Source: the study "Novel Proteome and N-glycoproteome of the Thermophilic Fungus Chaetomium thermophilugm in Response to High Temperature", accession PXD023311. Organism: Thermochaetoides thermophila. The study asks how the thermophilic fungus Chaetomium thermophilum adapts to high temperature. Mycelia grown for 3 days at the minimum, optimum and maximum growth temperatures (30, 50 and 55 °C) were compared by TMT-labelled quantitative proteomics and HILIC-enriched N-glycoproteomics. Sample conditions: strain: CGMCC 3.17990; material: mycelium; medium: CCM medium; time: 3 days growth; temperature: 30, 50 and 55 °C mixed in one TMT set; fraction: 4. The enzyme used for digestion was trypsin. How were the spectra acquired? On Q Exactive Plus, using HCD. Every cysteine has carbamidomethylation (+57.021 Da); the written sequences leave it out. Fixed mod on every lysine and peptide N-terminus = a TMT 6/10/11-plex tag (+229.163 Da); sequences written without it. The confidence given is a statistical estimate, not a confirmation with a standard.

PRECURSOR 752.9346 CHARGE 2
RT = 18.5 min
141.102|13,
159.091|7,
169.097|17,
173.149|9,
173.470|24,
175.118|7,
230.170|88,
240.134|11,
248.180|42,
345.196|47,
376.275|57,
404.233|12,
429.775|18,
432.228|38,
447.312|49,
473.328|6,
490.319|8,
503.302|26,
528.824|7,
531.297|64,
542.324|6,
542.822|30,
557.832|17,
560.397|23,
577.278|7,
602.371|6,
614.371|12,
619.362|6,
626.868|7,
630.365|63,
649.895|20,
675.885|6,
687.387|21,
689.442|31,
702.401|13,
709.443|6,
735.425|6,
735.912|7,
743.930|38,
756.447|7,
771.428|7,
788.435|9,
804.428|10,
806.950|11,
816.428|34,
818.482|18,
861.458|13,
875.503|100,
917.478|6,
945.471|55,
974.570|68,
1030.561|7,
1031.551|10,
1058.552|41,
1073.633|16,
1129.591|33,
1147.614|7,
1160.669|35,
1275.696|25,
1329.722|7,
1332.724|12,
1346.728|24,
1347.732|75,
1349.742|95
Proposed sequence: DSVVGEEIAK
Estimated probability: 0.99
Modifications: only the fixed ones; Error: -0.2 ppm; From protein: Glutamate--cysteine ligase (CTHT_0052390, G0SDN3); Residues: 680-689; Species: Chaetomium thermophilum; Measured neutral mass: 1503.855 Da; Stretches of unproven order: none
Peak assignments:
376.275: y(1)
447.312: y(2)
560.397: y(3)
689.442: y(4)
818.482: y(5)
875.503: y(6)
974.570: y(7)
1073.633: y(8)
1160.669: y(9)
345.196: b(1)
432.228: b(2)
531.297: b(3)
630.365: b(4)
687.387: b(5)
816.428: b(6)
945.471: b(7)
1058.552: b(8)
1129.591: b(9)
404.233: a(2)
503.302: a(3)
602.371: a(4)
788.435: a(6)
917.478: a(7)
1030.561: a(8)
743.930: prec-H2O 2+
230.170: cleaved tag